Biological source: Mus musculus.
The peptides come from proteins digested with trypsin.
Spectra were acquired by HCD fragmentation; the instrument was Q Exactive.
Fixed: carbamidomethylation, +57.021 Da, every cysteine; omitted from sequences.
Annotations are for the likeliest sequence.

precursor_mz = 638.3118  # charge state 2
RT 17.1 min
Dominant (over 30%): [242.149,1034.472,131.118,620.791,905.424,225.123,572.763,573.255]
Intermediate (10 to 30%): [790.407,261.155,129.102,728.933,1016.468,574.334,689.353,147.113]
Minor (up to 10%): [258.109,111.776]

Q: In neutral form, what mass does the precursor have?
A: Multiplying (m/z − 1.00728) by 2 gives a neutral mass of 1274.609 Da.

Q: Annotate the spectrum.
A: b2 at 242.15; y8 at 1034.47; y7 at 905.42; b2-17 at 225.12; y9-18(2+) at 572.76; y9-17(2+) at 573.26; y6 at 790.41; y2 at 261.16; y1-18 at 129.10; y8-18 at 1016.47; y4 at 574.33; y5 at 689.35; y1 at 147.11; internal QE at 258.11

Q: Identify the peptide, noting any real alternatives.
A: LQEDTDK(gg)ANK
Est. probability: 99%

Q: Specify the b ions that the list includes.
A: b2.